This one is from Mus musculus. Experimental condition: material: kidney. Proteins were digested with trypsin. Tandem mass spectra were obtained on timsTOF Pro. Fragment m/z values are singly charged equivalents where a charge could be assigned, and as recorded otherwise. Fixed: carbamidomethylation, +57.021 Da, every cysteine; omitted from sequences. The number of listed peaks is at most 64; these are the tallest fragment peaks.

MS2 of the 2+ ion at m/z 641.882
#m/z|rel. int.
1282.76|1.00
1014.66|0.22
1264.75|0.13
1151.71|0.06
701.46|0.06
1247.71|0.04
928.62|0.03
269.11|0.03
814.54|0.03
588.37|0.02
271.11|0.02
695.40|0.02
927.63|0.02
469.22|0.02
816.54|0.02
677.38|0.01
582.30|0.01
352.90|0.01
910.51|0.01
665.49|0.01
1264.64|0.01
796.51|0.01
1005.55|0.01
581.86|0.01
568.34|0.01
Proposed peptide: MHSLLIK[hydroxyisobutyryl]NLK
Confidence: probable, 85%
PTMs: hydroxyisobutyrylation on K7; Share of listed intensity explained: 83%; Cleavages seen: 6 of 9; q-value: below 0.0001; From protein: Coatomer subunit alpha (Copa, Q8CIE6); Organism: Mus musculus
Matched peaks:
m/z 269.11: b2
m/z 469.22: b4
m/z 582.30: b5
m/z 588.37: y4
m/z 677.38: b6-18
m/z 695.40: b6
m/z 701.46: y5
m/z 814.54: y6
m/z 927.63: y7
m/z 1005.55: b8-18
m/z 1014.66: y8
m/z 1151.71: y9
m/z 1282.76: p